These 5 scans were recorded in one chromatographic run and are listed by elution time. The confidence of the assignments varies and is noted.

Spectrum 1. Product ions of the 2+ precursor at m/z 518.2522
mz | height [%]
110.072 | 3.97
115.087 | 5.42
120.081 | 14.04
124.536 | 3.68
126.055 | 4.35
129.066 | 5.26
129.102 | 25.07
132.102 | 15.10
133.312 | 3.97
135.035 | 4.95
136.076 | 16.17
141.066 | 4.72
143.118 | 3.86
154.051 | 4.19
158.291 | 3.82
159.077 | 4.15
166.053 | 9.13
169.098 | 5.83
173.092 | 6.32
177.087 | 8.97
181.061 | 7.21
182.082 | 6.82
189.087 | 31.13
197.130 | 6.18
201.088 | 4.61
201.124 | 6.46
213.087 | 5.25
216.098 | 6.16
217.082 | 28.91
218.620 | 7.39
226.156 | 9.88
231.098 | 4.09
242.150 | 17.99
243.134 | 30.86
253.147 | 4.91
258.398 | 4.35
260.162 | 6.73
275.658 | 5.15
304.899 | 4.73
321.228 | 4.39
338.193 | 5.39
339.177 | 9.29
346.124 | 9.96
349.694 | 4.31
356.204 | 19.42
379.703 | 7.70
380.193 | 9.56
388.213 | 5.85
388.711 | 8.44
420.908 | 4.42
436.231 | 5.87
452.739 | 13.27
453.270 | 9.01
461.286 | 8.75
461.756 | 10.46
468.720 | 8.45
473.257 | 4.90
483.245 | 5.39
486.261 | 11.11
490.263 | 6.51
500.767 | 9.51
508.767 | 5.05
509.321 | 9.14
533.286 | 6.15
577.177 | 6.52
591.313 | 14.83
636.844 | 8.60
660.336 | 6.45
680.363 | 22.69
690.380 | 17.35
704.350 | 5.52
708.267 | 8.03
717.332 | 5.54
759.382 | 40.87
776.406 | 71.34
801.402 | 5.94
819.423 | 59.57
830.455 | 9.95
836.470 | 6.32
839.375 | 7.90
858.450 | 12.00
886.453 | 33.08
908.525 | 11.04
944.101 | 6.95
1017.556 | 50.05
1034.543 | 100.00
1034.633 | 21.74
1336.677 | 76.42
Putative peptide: none found

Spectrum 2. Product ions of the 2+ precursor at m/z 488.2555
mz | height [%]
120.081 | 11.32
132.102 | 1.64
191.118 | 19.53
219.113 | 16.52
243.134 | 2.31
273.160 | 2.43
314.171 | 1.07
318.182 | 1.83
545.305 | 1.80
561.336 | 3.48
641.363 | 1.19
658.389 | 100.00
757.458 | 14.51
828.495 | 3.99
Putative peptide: not identified

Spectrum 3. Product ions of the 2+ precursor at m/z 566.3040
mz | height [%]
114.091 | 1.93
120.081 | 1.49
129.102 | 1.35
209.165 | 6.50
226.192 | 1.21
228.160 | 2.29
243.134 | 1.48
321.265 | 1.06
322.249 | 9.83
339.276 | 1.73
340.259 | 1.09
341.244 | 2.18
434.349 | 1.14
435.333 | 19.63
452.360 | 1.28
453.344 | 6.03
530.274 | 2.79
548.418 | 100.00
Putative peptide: unknown

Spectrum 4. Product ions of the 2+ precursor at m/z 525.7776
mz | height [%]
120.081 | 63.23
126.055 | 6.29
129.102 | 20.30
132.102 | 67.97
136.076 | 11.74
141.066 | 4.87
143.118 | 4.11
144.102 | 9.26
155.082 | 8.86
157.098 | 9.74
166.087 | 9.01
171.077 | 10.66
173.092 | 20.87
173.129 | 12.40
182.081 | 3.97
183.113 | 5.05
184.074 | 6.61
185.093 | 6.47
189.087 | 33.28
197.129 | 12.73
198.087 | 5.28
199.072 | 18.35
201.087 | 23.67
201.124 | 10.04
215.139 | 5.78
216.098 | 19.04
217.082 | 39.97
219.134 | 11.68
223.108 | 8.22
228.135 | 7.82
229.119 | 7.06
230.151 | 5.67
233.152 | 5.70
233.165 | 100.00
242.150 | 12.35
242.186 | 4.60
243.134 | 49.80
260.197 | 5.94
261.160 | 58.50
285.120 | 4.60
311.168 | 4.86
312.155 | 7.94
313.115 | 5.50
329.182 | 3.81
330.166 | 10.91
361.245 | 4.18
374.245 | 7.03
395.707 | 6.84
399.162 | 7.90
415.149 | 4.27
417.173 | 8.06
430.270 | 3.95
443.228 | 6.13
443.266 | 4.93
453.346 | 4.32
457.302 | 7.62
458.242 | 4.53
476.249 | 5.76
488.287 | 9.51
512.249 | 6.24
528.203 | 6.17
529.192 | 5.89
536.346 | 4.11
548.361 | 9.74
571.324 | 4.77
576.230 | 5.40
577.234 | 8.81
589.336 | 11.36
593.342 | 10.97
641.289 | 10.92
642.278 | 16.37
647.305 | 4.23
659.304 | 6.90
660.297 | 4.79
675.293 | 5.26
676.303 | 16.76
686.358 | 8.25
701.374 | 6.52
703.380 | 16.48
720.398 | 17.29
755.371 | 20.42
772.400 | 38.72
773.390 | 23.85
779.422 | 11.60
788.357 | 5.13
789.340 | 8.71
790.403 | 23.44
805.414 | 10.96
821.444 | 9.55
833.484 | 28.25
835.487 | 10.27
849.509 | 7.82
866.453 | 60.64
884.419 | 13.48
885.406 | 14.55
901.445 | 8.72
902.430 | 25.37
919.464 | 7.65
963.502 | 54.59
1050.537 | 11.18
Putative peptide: FLINTNSEL
Estimated confidence: 90%
Close rivals: nothing close
Peaks accounted for: a2 233.165, y1 132.102, imm. F 120.081, b2 261.160, y2-H2O 243.134, b7-H2O 772.400, b8-NH3 902.430, b7-NH3 773.390, b7 790.403, b6 703.380, b5 589.336, y3-H2O 330.166, b4 488.287, b8-H2O 901.445, b6-NH3 686.358, internal-NTNS 417.173, b3 374.245, y6-H2O 659.304, internal-INTN 443.228, b5-H2O 571.324, internal-INT 329.182

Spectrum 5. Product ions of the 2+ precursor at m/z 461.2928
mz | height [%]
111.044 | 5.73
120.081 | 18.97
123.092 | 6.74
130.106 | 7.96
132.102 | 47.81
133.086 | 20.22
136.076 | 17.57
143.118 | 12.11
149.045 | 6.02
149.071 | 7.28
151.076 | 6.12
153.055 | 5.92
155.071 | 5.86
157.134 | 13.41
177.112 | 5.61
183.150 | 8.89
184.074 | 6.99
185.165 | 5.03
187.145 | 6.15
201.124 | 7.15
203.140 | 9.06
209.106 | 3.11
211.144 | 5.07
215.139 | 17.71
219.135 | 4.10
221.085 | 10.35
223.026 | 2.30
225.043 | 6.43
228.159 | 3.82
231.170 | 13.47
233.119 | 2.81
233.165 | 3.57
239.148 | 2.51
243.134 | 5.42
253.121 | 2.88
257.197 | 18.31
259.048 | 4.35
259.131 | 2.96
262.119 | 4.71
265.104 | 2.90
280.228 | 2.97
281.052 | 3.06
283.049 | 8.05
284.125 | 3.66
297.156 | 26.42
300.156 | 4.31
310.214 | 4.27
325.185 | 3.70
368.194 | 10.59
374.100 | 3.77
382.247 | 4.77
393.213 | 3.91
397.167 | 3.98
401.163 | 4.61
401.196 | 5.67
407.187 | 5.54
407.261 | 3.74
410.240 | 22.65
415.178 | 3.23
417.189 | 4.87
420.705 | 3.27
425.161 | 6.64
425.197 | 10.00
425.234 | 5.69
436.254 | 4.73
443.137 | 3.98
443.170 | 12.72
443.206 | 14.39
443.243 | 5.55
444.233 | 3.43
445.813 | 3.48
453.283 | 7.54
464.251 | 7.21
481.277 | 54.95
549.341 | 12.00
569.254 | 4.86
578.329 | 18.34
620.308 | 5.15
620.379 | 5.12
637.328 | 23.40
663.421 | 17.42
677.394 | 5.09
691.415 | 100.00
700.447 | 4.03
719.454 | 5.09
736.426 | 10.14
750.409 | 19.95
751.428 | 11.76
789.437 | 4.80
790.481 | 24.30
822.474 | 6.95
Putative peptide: APAQLPLVL
Estimated confidence: 80%
Close rivals: nothing close
Peaks accounted for: b7 691.415, b5 481.277, y1 132.102, internal-PAQ 297.156, b8 790.481, internal-PAQL 410.240, b6 578.329, a7 663.421, y2 231.170, b4 368.194, a5 453.283, b5-NH3 464.251, internal-PAQLPL 620.379, internal-PLV 310.214

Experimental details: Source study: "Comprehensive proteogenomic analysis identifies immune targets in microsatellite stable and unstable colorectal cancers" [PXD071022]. The sample was taken from Homo sapiens. Conditions of this sample: material: primary tumor tissue (colon); clinical group: colorectal adenocarcinoma; extract: HLA class I peptides (W6/32 immunoprecipitation). Measurement was carried out with no protease digestion. The mass spectrometer used for acquisition was Orbitrap Ascend.